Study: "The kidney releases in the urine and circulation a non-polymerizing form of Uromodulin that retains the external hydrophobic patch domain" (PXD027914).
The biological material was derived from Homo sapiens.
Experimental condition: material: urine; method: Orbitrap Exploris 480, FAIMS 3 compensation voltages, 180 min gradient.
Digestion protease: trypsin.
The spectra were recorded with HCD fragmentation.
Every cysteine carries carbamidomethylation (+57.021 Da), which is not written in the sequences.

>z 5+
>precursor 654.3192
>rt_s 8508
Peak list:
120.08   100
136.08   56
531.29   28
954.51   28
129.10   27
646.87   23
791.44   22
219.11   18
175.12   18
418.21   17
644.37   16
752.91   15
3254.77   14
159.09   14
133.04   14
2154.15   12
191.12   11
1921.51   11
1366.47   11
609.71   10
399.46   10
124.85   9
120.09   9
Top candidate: FALLM[+15.9949]TN[+0.9840]CYATPSSNATDPLKYFIIQDR
Probability: 45%
Other possibilities: FALLM[+15.9949]TNCYATPSSN[+0.9840]ATDPLKYFIIQDR (confidence 45%)
Observed mass: 3266.560 Da
Peak labels for the leading candidate: 120.08 [imm(F)] | 136.08 [imm(Y)] | 531.29 [y4] | 954.51 [y7] | 646.87 [y10(2+)] | 791.44 [y6] | 219.11 [b2] | 175.12 [y1] | 418.21 [y3] | 644.37 [y5] | 133.04 [imm(C(cam))] | 191.12 [a2]